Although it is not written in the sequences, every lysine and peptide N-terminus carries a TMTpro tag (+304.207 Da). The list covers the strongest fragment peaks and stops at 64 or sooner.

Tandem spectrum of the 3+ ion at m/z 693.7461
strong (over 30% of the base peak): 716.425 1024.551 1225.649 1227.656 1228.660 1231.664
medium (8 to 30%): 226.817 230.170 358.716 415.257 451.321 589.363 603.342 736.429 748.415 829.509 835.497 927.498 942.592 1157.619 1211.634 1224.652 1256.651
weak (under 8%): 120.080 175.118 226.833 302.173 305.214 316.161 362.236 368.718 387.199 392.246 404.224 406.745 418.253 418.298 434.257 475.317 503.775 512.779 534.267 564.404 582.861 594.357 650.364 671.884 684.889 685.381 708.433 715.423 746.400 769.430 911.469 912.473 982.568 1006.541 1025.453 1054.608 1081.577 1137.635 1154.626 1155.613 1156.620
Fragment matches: 175.12 y_1 +R, 769.43 y_7, 927.50 y_9 +GT, 1024.55 y_10 +P, 512.78 y_10^2, 1137.64 y_11 +I, 392.25 b_1 +S, 603.34 b_3 +PN, 716.43 b_4 +I, 829.51 b_5 +L, 942.59 b_6 +L, 1006.54 y_10-H2O, 503.78 y_10-H2O^2, 835.50 y_16-H2O^2, 305.21 intact tag
Proposed peptide: SPNILLIPGTSSVAHLR
Match confidence: 99%
PTMs: only the fixed ones
Molecular formula: C87[13C]7H160N24[15N]2O26
Explained intensity: 26%
Backbone bonds with an ion: 9 of 16
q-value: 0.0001
Likely also present: GINFVFATGR (2+), giving 404.22 y_4, 475.32 b_2, 589.36 b_3, 650.36 y_6, 736.43 b_4, 911.47 y_8, 982.57 b_6

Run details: Protein cleavage by trypsin. Note that the instrument was Orbitrap Fusion Lumos.